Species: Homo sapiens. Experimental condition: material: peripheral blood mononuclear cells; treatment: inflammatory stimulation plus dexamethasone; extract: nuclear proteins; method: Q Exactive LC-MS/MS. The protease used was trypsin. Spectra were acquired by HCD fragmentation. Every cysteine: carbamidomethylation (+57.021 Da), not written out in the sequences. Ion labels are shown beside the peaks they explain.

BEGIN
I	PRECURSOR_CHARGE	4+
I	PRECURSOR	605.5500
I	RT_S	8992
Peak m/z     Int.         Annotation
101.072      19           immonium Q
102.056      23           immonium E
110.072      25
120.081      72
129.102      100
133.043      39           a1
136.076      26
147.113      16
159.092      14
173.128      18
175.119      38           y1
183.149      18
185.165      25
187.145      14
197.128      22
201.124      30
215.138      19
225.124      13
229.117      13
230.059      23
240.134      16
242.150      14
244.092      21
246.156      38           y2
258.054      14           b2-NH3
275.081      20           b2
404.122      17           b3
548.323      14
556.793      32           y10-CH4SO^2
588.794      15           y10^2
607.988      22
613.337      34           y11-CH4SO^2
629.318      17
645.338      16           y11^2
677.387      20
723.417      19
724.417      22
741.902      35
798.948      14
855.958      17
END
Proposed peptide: CNELQDIEKIM(+15.99)AQIERGEAR (90%)
Chemical formula: C98H167N31O36S2
Share of listed intensity explained: 31%
Precursor neutral mass: 2418.171 Da
Residues the ladder does not order: C1-N2, L4-K9, M11-E18